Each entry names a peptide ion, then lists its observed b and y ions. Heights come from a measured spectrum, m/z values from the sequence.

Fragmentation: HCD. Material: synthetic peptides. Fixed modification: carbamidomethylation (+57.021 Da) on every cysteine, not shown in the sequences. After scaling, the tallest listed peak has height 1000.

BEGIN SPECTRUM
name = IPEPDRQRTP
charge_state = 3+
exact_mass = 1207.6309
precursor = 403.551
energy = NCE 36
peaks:
mz: 116.071, int: 138 y1; mz: 217.118, int: 59 y2;
mz: 329.193, int: 323 y5²⁺; mz: 373.219, int: 51 y3;
mz: 386.707, int: 125 y6²⁺; mz: 435.233, int: 1000 y7²⁺;
mz: 499.754, int: 491 y8²⁺; mz: 501.278, int: 52 y4;
mz: 548.281, int: 758 y9²⁺
END SPECTRUM

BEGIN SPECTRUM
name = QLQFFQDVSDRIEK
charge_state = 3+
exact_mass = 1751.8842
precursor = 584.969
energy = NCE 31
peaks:
mz: 147.113, int: 193 y1; mz: 242.150, int: 239 b2;
mz: 273.174, int: 73 y4²⁺; mz: 370.208, int: 62 b3;
mz: 374.203, int: 109 y6²⁺; mz: 423.738, int: 234 y7²⁺;
mz: 481.251, int: 128 y8²⁺; mz: 517.277, int: 51 b4;
mz: 545.341, int: 61 y4; mz: 618.815, int: 766 y10²⁺;
mz: 660.367, int: 114 y5; mz: 692.349, int: 713 y11²⁺;
mz: 747.400, int: 1000 y6; mz: 756.378, int: 295 y12²⁺;
mz: 803.897, int: 20 b13²⁺; mz: 812.920, int: 82 y13²⁺;
mz: 846.468, int: 309 y7; mz: 907.431, int: 17 b7;
mz: 961.495, int: 611 y8; mz: 1089.553, int: 208 y9;
mz: 1236.622, int: 138 y10
END SPECTRUM

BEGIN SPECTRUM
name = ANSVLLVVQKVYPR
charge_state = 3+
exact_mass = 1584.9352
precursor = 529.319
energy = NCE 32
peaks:
mz: 175.119, int: 48 y1; mz: 186.087, int: 342 b2;
mz: 272.172, int: 148 y2; mz: 273.119, int: 123 b3;
mz: 331.703, int: 19 y5²⁺; mz: 372.188, int: 18 b4;
mz: 395.732, int: 35 y6²⁺; mz: 435.235, int: 225 y3;
mz: 445.266, int: 187 y7²⁺; mz: 485.272, int: 9 b5;
mz: 494.801, int: 337 y8²⁺; mz: 534.303, int: 285 y4;
mz: 551.343, int: 464 y9²⁺; mz: 607.885, int: 1000 y10²⁺;
mz: 657.419, int: 205 y11²⁺; mz: 662.398, int: 289 y5;
mz: 700.935, int: 394 y12²⁺; mz: 706.419, int: 43 b13²⁺;
mz: 757.956, int: 35 y13²⁺; mz: 790.457, int: 373 y6;
mz: 889.525, int: 499 y7; mz: 988.594, int: 321 y8;
mz: 1101.678, int: 121 y9; mz: 1214.762, int: 42 y10
END SPECTRUM

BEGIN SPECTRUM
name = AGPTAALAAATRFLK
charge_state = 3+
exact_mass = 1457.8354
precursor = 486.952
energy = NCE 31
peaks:
mz: 129.066, int: 227 b2; mz: 147.113, int: 727 y1;
mz: 226.119, int: 98 b3; mz: 260.197, int: 214 y2;
mz: 327.166, int: 68 b4; mz: 368.229, int: 78 y6²⁺;
mz: 398.203, int: 78 b5; mz: 403.748, int: 121 y7²⁺;
mz: 407.265, int: 59 y3; mz: 439.266, int: 278 y8²⁺;
mz: 495.808, int: 457 y9²⁺; mz: 531.327, int: 670 y10²⁺;
mz: 566.846, int: 1000 y11²⁺; mz: 617.369, int: 843 y12²⁺;
mz: 664.414, int: 198 y5; mz: 665.896, int: 489 y13²⁺;
mz: 694.406, int: 279 y14²⁺; mz: 735.451, int: 355 y6;
mz: 806.488, int: 482 y7; mz: 877.525, int: 573 y8;
mz: 990.609, int: 121 y9; mz: 1061.647, int: 71 y10
END SPECTRUM

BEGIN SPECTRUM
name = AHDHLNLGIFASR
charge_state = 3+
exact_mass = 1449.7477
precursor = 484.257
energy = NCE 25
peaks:
mz: 175.119, int: 15 y1; mz: 209.103, int: 63 b2;
mz: 240.632, int: 158 y4²⁺; mz: 262.151, int: 51 y2;
mz: 287.640, int: 45 b5²⁺; mz: 297.174, int: 46 y5²⁺;
mz: 324.130, int: 14 b3; mz: 333.188, int: 262 y3;
mz: 344.662, int: 592 b6²⁺; mz: 382.227, int: 17 y7²⁺;
mz: 401.204, int: 292 b7²⁺; mz: 429.714, int: 670 b8²⁺;
mz: 461.189, int: 120 b4; mz: 480.257, int: 1000 y4;
mz: 486.257, int: 171 b9²⁺; mz: 559.791, int: 17 b10²⁺;
mz: 574.273, int: 67 b5; mz: 593.341, int: 297 y5;
mz: 621.833, int: 70 y11²⁺; mz: 650.362, int: 677 y6;
mz: 688.316, int: 216 b6; mz: 690.363, int: 14 y12²⁺;
mz: 763.446, int: 157 y7; mz: 801.400, int: 55 b7;
mz: 858.422, int: 393 b8; mz: 877.489, int: 72 y8;
mz: 971.506, int: 104 b9
END SPECTRUM

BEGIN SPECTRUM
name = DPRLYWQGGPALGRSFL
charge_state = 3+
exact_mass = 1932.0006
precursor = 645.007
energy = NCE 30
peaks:
mz: 132.102, int: 174 y1; mz: 279.170, int: 30 y2;
mz: 366.202, int: 22 y3; mz: 416.211, int: 148 b6²⁺;
mz: 430.753, int: 873 y8²⁺; mz: 459.264, int: 63 y9²⁺;
mz: 480.240, int: 82 b7²⁺; mz: 482.272, int: 79 b4;
mz: 487.775, int: 31 y10²⁺; mz: 508.751, int: 74 b8²⁺;
mz: 522.303, int: 27 y4; mz: 537.262, int: 97 b9²⁺;
mz: 551.804, int: 36 y11²⁺; mz: 579.325, int: 1000 y5;
mz: 585.788, int: 43 b10²⁺; mz: 621.307, int: 54 b11²⁺;
mz: 692.409, int: 553 y6; mz: 763.446, int: 343 y7;
mz: 831.415, int: 168 b6; mz: 860.499, int: 755 y8;
mz: 901.460, int: 231 b16²⁺; mz: 917.520, int: 157 y9;
mz: 959.473, int: 183 b7; mz: 974.542, int: 596 y10;
mz: 1016.495, int: 69 b8; mz: 1073.516, int: 184 b9;
mz: 1241.606, int: 28 b11
END SPECTRUM

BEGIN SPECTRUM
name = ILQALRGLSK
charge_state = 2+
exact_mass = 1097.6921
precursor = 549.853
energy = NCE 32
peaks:
mz: 147.113, int: 227 y1; mz: 227.175, int: 321 b2;
mz: 234.145, int: 230 y2; mz: 337.221, int: 12 y6²⁺;
mz: 347.229, int: 17 y3; mz: 355.234, int: 113 b3;
mz: 404.250, int: 57 y4; mz: 426.271, int: 40 b4;
mz: 436.769, int: 530 y8²⁺; mz: 493.311, int: 780 y9²⁺;
mz: 539.355, int: 8 b5; mz: 560.352, int: 85 y5;
mz: 673.436, int: 187 y6; mz: 695.456, int: 49 b6;
mz: 744.473, int: 582 y7; mz: 752.478, int: 44 b7;
mz: 865.562, int: 158 b8; mz: 872.531, int: 1000 y8;
mz: 952.594, int: 130 b9; mz: 985.615, int: 184 y9
END SPECTRUM

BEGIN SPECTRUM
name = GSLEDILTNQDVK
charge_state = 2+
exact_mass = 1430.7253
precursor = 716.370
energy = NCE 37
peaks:
mz: 145.061, int: 77 b2; mz: 147.113, int: 298 y1;
mz: 246.181, int: 445 y2; mz: 258.145, int: 239 b3;
mz: 361.208, int: 326 y3; mz: 387.187, int: 116 b4;
mz: 489.267, int: 249 y4; mz: 502.214, int: 170 b5;
mz: 603.310, int: 498 y5; mz: 615.298, int: 96 b6;
mz: 704.357, int: 997 y6; mz: 817.441, int: 1000 y7;
mz: 930.525, int: 271 y8; mz: 1045.552, int: 394 y9;
mz: 1174.595, int: 185 y10
END SPECTRUM